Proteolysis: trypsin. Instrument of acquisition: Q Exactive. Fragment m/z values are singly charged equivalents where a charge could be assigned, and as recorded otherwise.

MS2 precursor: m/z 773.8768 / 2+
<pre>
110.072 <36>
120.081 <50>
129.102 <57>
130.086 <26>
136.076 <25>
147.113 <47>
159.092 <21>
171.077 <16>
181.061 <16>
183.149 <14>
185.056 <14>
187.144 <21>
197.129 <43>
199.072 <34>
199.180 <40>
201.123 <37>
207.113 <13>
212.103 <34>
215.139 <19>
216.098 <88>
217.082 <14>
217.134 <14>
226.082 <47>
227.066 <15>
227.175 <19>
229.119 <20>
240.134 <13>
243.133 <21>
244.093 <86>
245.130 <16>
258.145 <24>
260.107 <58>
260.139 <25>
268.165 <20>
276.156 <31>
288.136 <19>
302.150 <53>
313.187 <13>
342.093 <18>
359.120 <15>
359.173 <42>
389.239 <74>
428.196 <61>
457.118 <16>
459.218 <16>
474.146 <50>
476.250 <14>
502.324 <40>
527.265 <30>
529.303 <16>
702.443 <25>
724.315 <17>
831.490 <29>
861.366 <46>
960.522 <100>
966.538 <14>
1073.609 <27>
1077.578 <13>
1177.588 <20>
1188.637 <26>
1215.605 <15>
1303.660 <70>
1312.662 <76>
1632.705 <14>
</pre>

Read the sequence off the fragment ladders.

Precursor neutral mass is 1545.739 Da (m/z 773.8768, charge state 2+).

y series read C-terminus first; origin at water plus a proton (19.018):
y1 147.113: +128.095 = K
y2 276.156: +129.043 = E
y3 389.239: +113.083 = L/I
y4 502.324: +113.085 = L/I
y6 702.443: +200.119 = a gap consistent with L/I + S, or T + V
y7 831.490: +129.047 = E
y8 960.522: +129.032 = E
y9 1073.609: +113.087 = L/I
y10 1188.637: +115.028 = D
y11 1303.660: +115.023 = D
Beyond the last y ion, up to the whole peptide (MH+): 243.09 = a gap consistent with D + Q, or E + N, or G + W

b ladder, read from the N-terminal end, beginning with a proton (1.007):
b2 244.093: +243.086 = a gap consistent with D + Q, or E + N, or G + W
b3 359.120: +115.027 = D
b4 474.146: +115.026 = D

Putting the steps together: <243.086>DDLEE<200.119>LLEK. This is not a full sequence. I and L are not distinguished.

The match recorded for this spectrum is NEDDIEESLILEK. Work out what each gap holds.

NE weighs 243.086, for the gap of 243.086.
SL weighs 200.116, for the gap of 200.119.
Peptide mass: 1545.741 Da (calculated).

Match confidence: very strong
Identified fragments: {"129.102": "y1-H2O+", "130.086": "y1-NH3+", "147.113": "y1+", "199.072": "internal-ES-H2O", "199.180": "internal-LI-CO", "201.123": "internal-SL", "215.139": "internal-IE-CO", "216.098": "a2+", "217.082": "internal-ES", "226.082": "b2-H2O+", "227.066": "b2-NH3+", "227.175": "internal-LI", "229.119": "internal-DI", "243.133": "internal-IE", "244.093": "b2+", "258.145": "y2-H2O+", "276.156": "y2+", "342.093": "b3-NH3+", "359.120": "b3+", "389.239": "y3+", "457.118": "b4-NH3+", "474.146": "b4+", "502.324": "y4+", "702.443": "y6+", "831.490": "y7+", "960.522": "y8+", "1073.609": "y9+", "1188.637": "y10+", "1303.660": "y11+"}